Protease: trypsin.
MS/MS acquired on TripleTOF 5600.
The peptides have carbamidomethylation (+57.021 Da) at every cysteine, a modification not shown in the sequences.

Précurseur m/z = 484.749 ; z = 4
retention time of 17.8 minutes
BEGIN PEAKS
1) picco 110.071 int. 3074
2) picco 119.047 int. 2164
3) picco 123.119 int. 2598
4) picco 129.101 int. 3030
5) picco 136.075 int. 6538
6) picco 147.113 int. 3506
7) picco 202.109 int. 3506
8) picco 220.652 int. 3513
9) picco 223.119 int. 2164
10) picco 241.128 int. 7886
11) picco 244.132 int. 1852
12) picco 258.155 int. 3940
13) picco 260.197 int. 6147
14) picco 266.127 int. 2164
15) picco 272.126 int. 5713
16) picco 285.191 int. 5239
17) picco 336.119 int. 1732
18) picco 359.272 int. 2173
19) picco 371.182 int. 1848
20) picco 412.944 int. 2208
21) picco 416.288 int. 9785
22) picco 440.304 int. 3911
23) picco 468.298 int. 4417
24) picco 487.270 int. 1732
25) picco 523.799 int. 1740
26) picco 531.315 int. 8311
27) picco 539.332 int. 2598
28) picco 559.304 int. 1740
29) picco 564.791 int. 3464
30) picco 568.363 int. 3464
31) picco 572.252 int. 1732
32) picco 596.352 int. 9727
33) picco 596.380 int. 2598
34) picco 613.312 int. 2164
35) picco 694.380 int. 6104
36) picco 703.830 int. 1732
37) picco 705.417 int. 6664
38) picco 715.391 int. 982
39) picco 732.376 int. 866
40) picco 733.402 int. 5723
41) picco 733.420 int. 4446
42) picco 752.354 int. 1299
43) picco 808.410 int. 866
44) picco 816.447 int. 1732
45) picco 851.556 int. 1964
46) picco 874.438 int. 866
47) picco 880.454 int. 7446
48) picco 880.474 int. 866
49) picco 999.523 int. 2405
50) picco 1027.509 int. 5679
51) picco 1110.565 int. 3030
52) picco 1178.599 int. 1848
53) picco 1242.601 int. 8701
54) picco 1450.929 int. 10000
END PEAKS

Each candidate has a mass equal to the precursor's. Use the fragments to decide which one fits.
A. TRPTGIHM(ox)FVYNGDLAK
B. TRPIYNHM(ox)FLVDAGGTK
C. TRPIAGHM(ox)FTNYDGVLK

C = TRPIAGHM(ox)FTNYDGVLK. Count the b and y ions that match: 2 for A, 3 for B and 16 for C.

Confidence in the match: 98%
Fragment annotation: {"110.071": "immonium H", "129.101": "y_1-H2O", "136.075": "immonium Y", "147.113": "y_1", "241.128": "b_2-NH3", "258.155": "b_2", "260.197": "y_2", "266.127": "int. AGH", "272.126": "int. DGV", "336.119": "int. YDG", "359.272": "y_3", "416.288": "y_4", "468.298": "b_4", "531.315": "y_5", "539.332": "b_5", "564.791": "b_10(2+)", "596.352": "b_6", "694.380": "y_6", "705.417": "a_7", "715.391": "b_7-H2O", "733.402": "b_7", "808.410": "y_7", "816.447": "b_8-CH4SO", "880.454": "b_8", "999.523": "a_9", "1027.509": "b_9", "1110.565": "b_10-H2O", "1242.601": "b_11"}